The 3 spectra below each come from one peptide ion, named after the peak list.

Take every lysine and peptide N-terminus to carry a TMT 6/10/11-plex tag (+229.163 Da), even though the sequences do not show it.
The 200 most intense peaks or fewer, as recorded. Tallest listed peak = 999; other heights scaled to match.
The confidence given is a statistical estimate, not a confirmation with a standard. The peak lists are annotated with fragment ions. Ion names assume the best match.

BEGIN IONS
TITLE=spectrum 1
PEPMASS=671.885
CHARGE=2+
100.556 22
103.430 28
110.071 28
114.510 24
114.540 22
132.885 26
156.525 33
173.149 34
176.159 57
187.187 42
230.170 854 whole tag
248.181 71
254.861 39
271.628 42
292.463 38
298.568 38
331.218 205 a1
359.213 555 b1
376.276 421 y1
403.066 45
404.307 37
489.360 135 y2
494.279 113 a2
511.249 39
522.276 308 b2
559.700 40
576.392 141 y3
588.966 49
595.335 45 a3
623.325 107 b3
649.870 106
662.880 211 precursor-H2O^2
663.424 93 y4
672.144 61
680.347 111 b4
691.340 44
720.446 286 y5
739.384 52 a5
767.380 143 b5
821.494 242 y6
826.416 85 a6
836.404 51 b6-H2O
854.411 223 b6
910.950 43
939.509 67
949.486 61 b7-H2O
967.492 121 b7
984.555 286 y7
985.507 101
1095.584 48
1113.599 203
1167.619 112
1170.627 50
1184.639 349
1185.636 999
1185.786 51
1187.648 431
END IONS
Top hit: EYTGSSLK (very high)

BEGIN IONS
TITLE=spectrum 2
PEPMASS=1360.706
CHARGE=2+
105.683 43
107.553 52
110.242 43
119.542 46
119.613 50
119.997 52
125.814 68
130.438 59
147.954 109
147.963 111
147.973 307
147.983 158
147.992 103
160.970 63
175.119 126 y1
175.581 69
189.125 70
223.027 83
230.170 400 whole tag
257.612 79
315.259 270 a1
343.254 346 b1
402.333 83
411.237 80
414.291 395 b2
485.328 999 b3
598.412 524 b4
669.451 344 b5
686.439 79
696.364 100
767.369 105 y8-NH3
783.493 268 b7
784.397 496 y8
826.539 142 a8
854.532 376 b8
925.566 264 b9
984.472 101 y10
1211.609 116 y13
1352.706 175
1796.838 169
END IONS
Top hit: LAALAGGAAPETGAEAGVAEPSGPAAER (high)

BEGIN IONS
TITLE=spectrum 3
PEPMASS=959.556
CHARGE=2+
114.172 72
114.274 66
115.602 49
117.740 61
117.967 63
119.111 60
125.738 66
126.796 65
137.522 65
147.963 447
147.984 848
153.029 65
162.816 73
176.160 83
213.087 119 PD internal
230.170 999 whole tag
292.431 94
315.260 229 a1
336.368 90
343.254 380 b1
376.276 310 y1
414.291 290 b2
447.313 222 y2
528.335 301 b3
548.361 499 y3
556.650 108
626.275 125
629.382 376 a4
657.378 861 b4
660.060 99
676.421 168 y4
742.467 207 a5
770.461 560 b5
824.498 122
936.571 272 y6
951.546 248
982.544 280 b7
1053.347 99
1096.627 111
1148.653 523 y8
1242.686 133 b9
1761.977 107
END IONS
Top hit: LANELPDLFQTAK (very high)

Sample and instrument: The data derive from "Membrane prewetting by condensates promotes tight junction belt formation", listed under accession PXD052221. The origin of the sample is Canis lupus familiaris. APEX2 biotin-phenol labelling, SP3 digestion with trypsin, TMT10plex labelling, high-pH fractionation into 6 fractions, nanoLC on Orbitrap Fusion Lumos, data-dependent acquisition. Conditions of this sample: strain: MDCK-II. Proteolytic enzyme: trypsin. Acquisition instrument: Orbitrap Fusion Lumos.